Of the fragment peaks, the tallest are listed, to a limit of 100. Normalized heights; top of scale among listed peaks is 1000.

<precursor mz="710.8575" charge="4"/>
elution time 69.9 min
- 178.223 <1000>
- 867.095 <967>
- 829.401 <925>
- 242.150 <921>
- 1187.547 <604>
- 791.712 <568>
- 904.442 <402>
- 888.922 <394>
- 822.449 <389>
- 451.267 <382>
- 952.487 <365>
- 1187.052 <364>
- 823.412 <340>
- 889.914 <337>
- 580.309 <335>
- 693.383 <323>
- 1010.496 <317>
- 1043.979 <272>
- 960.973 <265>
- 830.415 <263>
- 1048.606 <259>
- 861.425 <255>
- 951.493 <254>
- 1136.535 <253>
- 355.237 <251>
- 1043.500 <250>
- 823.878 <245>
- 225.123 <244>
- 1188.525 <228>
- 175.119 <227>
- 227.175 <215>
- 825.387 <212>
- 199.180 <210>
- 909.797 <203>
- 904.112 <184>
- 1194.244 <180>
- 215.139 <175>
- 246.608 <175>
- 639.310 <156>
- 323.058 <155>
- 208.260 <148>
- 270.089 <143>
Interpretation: LQLLTGEHRPEDEEELEK(+114.04)ELYR, 99%
Mods: a diglycine remnant of ubiquitin on K18 | Chemical formula: C122H194N34O44 | Precursor error: +0.7 ppm | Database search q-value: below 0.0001 | From protein: Metaxin-1 (MTX1, Q13505) | Measured neutral mass: 2839.401 Da | Order not fixed by the main ion series: G6-E7, H8-R9, P10-E15, L20-Y21
Peak labels: {"175.12": "y1", "451.27": "y3", "580.31": "y4", "822.45": "y5", "951.49": "y6", "1043.50": "y15++", "1136.54": "y17++", "1187.05": "y18++", "791.71": "y18+++", "829.40": "y19+++", "867.10": "y20+++", "909.80": "y21+++", "242.15": "b2", "355.24": "b3", "1048.61": "b9", "888.92": "b15++", "225.12": "b2-NH3", "199.18": "int LL-CO", "215.14": "int LT", "227.18": "int LL", "1187.55": "y18++ 13C"}

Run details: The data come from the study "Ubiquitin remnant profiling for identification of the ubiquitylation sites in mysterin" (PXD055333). The biological source of the sample is Homo sapiens. Sample conditions: strain: HEK293T; material: cells; genotype: mysterin RING finger mutant (H4014N) overexpression; extract: K-ε-GG ubiquitin remnant peptide enrichment. Cleaved with trypsin. Acquired on Orbitrap Fusion Lumos with HCD.